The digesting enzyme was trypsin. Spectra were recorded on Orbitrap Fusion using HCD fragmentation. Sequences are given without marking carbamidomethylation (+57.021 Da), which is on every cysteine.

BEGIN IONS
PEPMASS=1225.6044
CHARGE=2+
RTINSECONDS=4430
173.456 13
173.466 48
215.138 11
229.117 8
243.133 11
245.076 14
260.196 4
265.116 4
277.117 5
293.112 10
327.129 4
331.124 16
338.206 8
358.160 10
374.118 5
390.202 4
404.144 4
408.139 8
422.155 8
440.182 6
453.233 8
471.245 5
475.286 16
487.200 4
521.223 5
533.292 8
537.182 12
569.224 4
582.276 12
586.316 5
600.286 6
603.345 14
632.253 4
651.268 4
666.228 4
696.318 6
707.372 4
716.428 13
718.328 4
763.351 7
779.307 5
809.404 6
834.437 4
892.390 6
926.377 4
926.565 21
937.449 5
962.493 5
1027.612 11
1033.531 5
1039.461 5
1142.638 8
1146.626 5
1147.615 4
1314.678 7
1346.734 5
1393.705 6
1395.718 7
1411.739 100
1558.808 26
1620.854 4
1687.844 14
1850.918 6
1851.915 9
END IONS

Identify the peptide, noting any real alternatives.
ELLDEYEFPGDDTPIIQGSALK
How sure: confident, 99%
Alternatives: n/a

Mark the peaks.
| m/z | ion |
|---|---|
| 215.138 | a2+ |
| 229.117 | internal-LD |
| 243.133 | b2+ |
| 245.076 | internal-DE |
| 260.196 | y2+ |
| 265.116 | internal-EY-CO |
| 277.117 | internal-EF |
| 293.112 | internal-EY |
| 338.206 | b3-H2O+ |
| 358.160 | internal-LDE |
| 404.144 | internal-EYE-H2O |
| 408.139 | internal-DEY |
| 422.155 | internal-EYE |
| 440.182 | internal-YEF |
| 453.233 | b4-H2O+ |
| 471.245 | b4+ |
| 475.286 | y5+ |
| 521.223 | internal-LDEY |
| 537.182 | internal-DEYE |
| 569.224 | internal-EYEF |
| 582.276 | b5-H2O+ |
| 586.316 | y6-NH3+ |
| 600.286 | b5+ |
| 603.345 | y6+ |
| 716.428 | y7+ |
| 763.351 | b6+ |
| 892.390 | b7+ |
| 926.565 | y9+ |
| 1027.612 | y10+ |
| 1039.461 | b8+ |
| 1142.638 | y11+ |
| 1314.678 | y13+ |
| 1411.739 | y14+ |
| 1558.808 | y15+ |
| 1687.844 | y16+ |
| 1850.918 | y17+ |
| 1851.915 | y17+ iso1 |

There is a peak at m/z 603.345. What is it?
m/z 603.345 is due to y6+, that is, the last 6 residues (QGSALK), charge 1+.

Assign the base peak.
m/z 1411.739: y14+, the last 14 residues (PGDDTPIIQGSALK), charge 1+.

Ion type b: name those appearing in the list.
b2, b4, b5, b6, b7 and b8.

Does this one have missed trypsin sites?
Zero missed sites.